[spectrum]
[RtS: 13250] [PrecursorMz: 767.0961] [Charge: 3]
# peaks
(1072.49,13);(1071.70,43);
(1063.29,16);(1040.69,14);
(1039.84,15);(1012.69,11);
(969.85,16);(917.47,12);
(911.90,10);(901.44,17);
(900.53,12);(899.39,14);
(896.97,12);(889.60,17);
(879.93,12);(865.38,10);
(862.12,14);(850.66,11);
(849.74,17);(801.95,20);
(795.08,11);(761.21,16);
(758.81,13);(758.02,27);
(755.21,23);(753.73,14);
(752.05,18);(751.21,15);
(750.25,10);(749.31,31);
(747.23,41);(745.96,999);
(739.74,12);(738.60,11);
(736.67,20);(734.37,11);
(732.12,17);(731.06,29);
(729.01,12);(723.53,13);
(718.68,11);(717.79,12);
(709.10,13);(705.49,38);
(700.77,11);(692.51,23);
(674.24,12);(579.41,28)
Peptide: [+229.1629]-AM[+15.9949]EIAEALGRIPQTVLWR
Reliability: probable
Modifications: a TMT 6/10/11-plex tag on the N-terminus and oxidation on M2; Error: -2.5 ppm; Share of listed intensity explained: 4%; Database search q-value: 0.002; Measured neutral mass: 2298.266 Da; Residues the ladder does not order: A1-E6, A7-P12, Q13-R18
What each peak is: y12++ at 705.49 | b12++ at 749.31

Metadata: organism=Rattus norvegicus. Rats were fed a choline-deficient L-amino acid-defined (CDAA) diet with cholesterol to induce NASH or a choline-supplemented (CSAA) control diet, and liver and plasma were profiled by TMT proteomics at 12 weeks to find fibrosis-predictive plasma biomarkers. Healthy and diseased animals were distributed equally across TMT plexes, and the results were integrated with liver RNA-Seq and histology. enzyme=trypsin. MS/MS on Orbitrap Fusion Lumos, fragmentation by CID. MS2 resolution: low (0.5 m/z tolerance).